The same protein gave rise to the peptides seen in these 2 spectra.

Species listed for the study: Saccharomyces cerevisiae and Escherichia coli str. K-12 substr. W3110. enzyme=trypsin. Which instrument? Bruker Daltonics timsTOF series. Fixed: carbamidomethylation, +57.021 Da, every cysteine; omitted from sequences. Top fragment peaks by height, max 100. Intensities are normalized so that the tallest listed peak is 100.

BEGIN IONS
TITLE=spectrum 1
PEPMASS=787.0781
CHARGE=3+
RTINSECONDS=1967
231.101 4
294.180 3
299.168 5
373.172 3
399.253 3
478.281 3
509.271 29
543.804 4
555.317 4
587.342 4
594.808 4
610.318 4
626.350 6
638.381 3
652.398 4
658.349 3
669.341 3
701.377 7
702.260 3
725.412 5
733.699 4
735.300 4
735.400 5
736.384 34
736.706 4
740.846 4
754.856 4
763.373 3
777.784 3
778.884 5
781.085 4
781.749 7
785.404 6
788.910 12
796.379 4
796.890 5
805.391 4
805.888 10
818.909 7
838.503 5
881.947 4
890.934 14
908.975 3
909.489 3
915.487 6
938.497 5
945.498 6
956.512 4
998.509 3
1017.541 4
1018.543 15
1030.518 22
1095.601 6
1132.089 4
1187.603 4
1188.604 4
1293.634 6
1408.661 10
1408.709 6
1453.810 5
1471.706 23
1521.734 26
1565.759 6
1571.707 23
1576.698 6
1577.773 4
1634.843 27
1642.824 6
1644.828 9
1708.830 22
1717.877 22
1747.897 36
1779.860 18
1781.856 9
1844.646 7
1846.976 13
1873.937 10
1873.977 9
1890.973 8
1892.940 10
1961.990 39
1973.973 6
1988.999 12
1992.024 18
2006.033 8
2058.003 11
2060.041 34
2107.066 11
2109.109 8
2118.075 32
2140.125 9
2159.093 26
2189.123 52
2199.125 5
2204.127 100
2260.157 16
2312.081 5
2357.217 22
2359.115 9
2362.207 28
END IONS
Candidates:
#1 VAAGVDVLLIDSSHGHSEGVLQR (0.98)
Ions assigned:
  299.168 b4+
  373.172 int. SEGV
  555.317 y5-NH3+
  594.808 y11-H2O++
  725.412 b8+
  781.085 p-H2O+++
  838.503 b9+
  915.487 y17-NH3++
  1188.604 y11-H2O+
  1293.634 y12+
  1408.661 y13+
  1521.734 y14+
  1634.843 y15+
  1747.897 y16+
  1846.976 y17+
  1961.990 y18+
  2118.075 y20+
  2189.123 y21+
  2260.157 y22+

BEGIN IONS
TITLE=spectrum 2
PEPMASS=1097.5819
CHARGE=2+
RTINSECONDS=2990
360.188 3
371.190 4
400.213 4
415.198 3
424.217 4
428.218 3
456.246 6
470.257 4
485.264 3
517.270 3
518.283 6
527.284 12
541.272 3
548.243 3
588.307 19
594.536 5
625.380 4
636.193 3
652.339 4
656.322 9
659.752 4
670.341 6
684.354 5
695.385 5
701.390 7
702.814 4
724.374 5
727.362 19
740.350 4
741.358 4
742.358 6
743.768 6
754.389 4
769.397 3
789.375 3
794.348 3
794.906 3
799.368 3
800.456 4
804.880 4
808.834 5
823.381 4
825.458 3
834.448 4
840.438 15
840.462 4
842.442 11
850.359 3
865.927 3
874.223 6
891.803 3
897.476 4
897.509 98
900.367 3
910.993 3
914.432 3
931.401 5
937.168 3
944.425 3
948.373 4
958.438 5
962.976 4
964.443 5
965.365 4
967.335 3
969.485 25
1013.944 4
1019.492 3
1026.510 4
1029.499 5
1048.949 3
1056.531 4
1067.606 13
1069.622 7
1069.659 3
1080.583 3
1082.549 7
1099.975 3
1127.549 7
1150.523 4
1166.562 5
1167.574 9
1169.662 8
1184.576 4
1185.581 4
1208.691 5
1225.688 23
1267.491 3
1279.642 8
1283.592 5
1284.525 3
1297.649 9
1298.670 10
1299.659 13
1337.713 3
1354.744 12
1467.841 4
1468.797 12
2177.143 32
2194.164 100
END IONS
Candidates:
#1 AVADAVEALEGTGIPVIADGGIR (0.99)
Ions assigned:
  371.190 int. AVEA
  428.218 b5+
  517.270 y5+
  527.284 b6+
  588.307 y6+
  656.322 b7+
  684.354 y7-NH3+
  701.390 y7+
  727.362 b8+
  800.456 y8+
  825.458 y17-H2O++
  834.448 y17++
  840.438 b9+
  897.509 y9+
  910.993 y19-NH3++
  969.485 b10+
  1026.510 b11+
  1067.606 y11+
  1127.549 b12+
  1166.562 b13-H2O+
  1184.576 b13+
  1185.581 b13+ iso1
  1225.688 y13+
  1279.642 b14-H2O+
  1297.649 b14+
  1337.713 y14-NH3+
  1354.744 y14+
  1467.841 y15+
  2194.164 p+

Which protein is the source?
Inosine-5'-monophosphate dehydrogenase (guaB, P0ADG8, Escherichia coli).

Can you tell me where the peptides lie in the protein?
VAAGVDVLLIDSSHGHSEGVLQR (238-260), AVADAVEALEGTGIPVIADGGIR (320-342).

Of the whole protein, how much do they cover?
Residues covered: 46; residues in the protein: 488; coverage: 9%.